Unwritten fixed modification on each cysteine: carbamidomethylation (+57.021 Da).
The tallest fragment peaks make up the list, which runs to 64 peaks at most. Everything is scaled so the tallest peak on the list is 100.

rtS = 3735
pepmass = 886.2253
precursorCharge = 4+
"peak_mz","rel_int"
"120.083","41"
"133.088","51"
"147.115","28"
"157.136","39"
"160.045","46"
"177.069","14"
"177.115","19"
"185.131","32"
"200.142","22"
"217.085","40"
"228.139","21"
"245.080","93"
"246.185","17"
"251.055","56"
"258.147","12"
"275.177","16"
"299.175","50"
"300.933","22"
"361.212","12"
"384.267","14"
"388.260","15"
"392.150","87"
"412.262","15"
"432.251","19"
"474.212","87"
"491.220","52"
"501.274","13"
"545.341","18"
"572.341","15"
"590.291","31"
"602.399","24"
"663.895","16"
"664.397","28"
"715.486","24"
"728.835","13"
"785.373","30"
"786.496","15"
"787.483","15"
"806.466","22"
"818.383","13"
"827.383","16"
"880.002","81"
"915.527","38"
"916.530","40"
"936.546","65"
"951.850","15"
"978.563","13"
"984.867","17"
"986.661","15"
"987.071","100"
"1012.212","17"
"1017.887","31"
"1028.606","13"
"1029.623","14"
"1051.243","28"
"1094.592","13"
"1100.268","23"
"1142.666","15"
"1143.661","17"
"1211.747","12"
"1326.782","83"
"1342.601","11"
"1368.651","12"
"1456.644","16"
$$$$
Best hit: DEFVVVGHQESDNLTLFERDPQTGLLTLLQK
Estimated confidence: confident
Other possibilities: none close
Molecular formula: C157H249N41O52
Calculated monoisotopic mass: 3540.8100 Da
Error: +17.5 ppm
Bond coverage: 18 of 30
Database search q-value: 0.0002
Source protein: 6-phosphogluconolactonase (CKN69_05660, A0A7Z8G5H1)
Taxon: Carnobacterium divergens
Precursor neutral mass: 3540.872 Da
Peak assignments:
120.083 imm F
147.115 y1
200.142 int NL-CO
217.085 a2
228.139 int NL
245.080 b2
258.147 y2-NH3
275.177 y2
388.260 y3
392.150 b3
491.220 b4
590.291 b5
602.399 y5
663.895 y12²⁺
715.486 y6
728.835 b13²⁺
785.373 b14²⁺
806.466 y14²⁺
827.383 b15-NH3²⁺
880.002 y15²⁺
936.546 y16²⁺
951.850 y25³⁺
978.563 y17-NH3²⁺
984.867 y26³⁺
987.071 y17²⁺
1017.887 y27³⁺
1211.747 y11
1326.782 y12
1342.601 b12
1456.644 b13

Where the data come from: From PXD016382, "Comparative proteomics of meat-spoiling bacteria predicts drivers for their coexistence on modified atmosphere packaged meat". The sample: material: bacterial cells; medium: meat simulation medium; time: exponential growth phase. The peptides come from proteins digested with trypsin. Setup: Q Exactive HF-X, HCD.